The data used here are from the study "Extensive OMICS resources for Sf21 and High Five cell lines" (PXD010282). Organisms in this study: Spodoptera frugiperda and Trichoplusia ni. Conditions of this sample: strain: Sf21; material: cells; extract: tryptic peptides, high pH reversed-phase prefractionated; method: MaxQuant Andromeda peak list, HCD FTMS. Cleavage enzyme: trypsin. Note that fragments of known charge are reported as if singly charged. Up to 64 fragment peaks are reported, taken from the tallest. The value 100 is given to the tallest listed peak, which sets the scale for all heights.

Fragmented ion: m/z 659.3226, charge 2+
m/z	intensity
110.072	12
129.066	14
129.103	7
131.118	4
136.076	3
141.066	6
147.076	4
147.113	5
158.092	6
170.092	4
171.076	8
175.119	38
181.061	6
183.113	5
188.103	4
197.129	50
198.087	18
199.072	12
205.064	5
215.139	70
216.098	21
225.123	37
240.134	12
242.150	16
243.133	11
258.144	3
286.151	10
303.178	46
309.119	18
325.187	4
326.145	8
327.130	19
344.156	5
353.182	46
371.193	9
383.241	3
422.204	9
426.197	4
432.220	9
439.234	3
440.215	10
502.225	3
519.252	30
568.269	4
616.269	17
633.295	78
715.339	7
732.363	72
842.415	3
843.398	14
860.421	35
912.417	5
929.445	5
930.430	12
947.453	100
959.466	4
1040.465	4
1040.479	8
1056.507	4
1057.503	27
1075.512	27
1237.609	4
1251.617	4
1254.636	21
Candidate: ELQSQVNSEQR - almost certain, 99%
Chemical formula: C52H88N18O22
Precursor error: -1.1 ppm
Explained intensity: 75%
Bond coverage: 9 of 10
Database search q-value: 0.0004
Measured neutral mass: 1316.631 Da
Labelled peaks: 947.453 is y8, 633.295 is y5, 732.363 is y6, 215.139 is a2, 353.182 is b3-H2O, 303.178 is y2, 175.119 is y1, 225.123 is b2-H2O, 860.421 is y7, 519.252 is y4, 1057.503 is y9-H2O, 1075.512 is y9, 216.098 is int(QS), 198.087 is int(QS-H2O), 616.269 is y5-NH3, 242.150 is int(LQ), 843.398 is y7-NH3, 930.430 is y8-NH3, 243.133 is b2, 286.151 is y2-NH3, 440.215 is b4-H2O, 422.204 is y7-NH3^2+, 432.220 is y3, 371.193 is b3, 326.145 is int(QSQ-H2O), 715.339 is y6-NH3, 158.092 is y1-NH3, 344.156 is int(QSQ), 929.445 is y8-H2O, 188.103 is int(QS-CO), 568.269 is b5-H2O, 502.225 is y4-NH3, 842.415 is y7-H2O